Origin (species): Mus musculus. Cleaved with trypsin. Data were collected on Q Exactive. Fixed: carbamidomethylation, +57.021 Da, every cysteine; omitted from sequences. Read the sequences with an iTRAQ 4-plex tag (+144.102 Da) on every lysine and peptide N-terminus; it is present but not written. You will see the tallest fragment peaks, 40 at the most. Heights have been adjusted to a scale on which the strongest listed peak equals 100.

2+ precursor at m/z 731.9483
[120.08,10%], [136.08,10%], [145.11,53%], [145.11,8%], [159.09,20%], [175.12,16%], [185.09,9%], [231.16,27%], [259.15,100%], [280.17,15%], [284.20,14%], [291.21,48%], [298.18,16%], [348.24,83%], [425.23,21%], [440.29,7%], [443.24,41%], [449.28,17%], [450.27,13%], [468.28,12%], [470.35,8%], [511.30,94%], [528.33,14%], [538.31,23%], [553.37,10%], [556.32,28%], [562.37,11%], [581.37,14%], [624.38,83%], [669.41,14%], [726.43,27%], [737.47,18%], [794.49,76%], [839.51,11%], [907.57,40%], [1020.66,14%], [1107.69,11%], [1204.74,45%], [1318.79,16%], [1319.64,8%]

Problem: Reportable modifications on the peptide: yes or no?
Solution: No, none.

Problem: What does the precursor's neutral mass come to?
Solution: Evaluating 2 × (m/z − 1.00728) gives 1461.882 Da.

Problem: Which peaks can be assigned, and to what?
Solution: 291.21 = y1 +K, 348.24 = y2 +G, 511.30 = y3 +Y, 624.38 = y4 +L, 737.47 = y5 +I, 794.49 = y6 +G, 907.57 = y7 +L, 1020.66 = y8 +L, 1107.69 = y9 +S, 1204.74 = y10 +P, 259.15 = b1 +N, 443.24 = b3 +PS, 556.32 = b4 +L, 669.41 = b5 +L, 726.43 = b6 +G, 839.51 = b7 +I, 425.23 = b3-18, 538.31 = b4-18, 231.16 = a1, 528.33 = a4, 185.09 = internal PS, 280.17 = internal PSL-18, 284.20 = internal LLG, 298.18 = internal PSL, 468.28 = internal PSLLG, 581.37 = internal PSLLGI, 136.08 = immonium Y, 145.11 = whole tag

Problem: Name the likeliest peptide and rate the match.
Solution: NPSLLGILYGK
Reliability: 99%
Not ruled out: none in contention

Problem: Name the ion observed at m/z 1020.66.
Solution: m/z 1020.66, ion y8, the last 8 residues (LLGILYGK), charge 1+.

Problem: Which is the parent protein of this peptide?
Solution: 1-acyl-sn-glycerol-3-phosphate acyltransferase gamma (Agpat3, Q9D517), residues 237 to 247.

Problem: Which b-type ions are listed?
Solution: b1, b3, b4, b5, b6 and b7.

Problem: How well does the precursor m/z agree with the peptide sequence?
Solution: Taking 731.9472 as the calculated m/z, the error equals +1.5 ppm.